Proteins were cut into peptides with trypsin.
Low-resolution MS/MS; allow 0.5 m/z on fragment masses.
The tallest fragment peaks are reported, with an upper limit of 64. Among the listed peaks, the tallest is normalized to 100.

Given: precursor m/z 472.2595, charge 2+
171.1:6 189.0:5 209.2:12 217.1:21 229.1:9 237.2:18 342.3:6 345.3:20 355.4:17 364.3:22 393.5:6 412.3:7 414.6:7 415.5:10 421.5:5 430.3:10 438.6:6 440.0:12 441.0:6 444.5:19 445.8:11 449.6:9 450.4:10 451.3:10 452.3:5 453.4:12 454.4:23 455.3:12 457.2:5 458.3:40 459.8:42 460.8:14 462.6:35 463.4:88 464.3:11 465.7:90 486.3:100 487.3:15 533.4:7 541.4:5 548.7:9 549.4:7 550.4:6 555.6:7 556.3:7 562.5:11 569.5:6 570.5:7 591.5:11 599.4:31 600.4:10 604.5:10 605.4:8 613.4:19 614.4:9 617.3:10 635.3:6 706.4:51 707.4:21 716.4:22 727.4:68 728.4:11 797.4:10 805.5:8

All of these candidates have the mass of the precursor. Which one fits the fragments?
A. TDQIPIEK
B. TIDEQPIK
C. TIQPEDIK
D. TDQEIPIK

The answer is TDQIPIEK, option A. Matched b and y fragment ions: 10 for A, 3 for B, 4 for C and 7 for D.

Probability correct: 99%
Assignments: 189.0 (a2), 217.1 (b2), 345.3 (b3), 364.3 (y6^2), 430.3 (a4), 458.3 (b4), 463.4 (precursor-H2O^2), 486.3 (y4), 487.3 (y4+i), 599.4 (y5), 600.4 (y5+i), 727.4 (y6), 728.4 (y6+i), 797.4 (b7)